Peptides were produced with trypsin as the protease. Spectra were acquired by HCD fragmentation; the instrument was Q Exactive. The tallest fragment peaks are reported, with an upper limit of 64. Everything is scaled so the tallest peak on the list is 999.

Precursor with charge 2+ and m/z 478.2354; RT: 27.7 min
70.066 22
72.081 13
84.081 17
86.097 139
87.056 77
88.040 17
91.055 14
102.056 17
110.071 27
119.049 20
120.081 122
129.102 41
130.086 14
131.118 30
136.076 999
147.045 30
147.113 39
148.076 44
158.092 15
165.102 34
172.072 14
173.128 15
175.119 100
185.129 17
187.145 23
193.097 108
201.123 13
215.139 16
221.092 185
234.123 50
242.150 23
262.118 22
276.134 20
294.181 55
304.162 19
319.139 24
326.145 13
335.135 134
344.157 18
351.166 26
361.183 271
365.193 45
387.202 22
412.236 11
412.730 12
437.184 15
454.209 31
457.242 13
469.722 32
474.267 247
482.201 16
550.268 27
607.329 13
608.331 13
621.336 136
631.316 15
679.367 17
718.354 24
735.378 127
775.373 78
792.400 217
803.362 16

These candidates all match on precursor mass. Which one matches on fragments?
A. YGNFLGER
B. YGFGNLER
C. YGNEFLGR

YGNFLGER, candidate A. Series b and y, matched ions: 10 for A, 5 for B and 6 for C.

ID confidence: 99%
Interpreted peaks:
  86.097 imm(L/I)
  87.056 imm(N)
  102.056 imm(E)
  120.081 imm(F)
  136.076 imm(Y)
  158.092 y1-NH3
  172.072 int(GN)
  175.119 y1
  193.097 a2
  221.092 b2
  234.123 int(NF-CO)
  262.118 int(NF)
  304.162 y2
  319.139 int(GNF)
  335.135 b3
  344.157 y3-NH3
  361.183 y3
  454.209 a4
  457.242 y4-NH3
  469.722 parent-NH3++
  474.267 y4
  482.201 b4
  621.336 y5
  718.354 y6-NH3
  735.378 y6
  775.373 y7-NH3
  792.400 y7